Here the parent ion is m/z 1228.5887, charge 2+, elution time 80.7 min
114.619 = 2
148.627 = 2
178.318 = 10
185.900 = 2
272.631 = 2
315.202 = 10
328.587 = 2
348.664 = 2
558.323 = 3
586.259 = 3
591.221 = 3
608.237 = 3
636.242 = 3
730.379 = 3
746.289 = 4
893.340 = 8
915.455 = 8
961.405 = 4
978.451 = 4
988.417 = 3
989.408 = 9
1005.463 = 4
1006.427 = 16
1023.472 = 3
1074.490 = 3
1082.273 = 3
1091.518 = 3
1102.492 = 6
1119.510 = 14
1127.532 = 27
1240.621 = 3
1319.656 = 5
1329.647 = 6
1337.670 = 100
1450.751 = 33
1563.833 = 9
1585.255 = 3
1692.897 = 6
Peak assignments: {"y3": 315.20, "y6": 558.32, "y8": 730.38, "y10": 915.46, "y12": 1127.53, "y13": 1240.62, "y14": 1337.67, "y15": 1450.75, "y16": 1563.83, "y17": 1692.90, "b5": 636.24, "b7": 893.34, "b8": 1006.43, "b9": 1119.51, "b11": 1329.65, "y14-H2O": 1319.66, "b6-H2O": 746.29, "b8-H2O": 988.42, "b8-NH3": 989.41, "b9-NH3": 1102.49, "a9": 1091.52}
Best hit: GWNDYQEILPLPDANGDAATPAK
Assignment confidence: 99%
Mods: none
Precursor error: -1.1 ppm
Bond coverage: 11 of 22
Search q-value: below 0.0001
Neutral mass: 2455.163 Da

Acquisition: The study's record names Yarrowia lipolytica and Rhodotorula toruloides. Cryomilled cells lysed in SDS, reduced, NEM-alkylated, methanol-chloroform precipitated, UPS2 spiked, LysC/trypsin digested, medium-pH reverse-phase fractionated into 24 fractions; label-free DDA on nLC-1200 with Orbitrap Fusion Lumos, 90-min gradient. The protein sample was treated with trypsin for digestion. The technique used to fragment the peptides was HCD.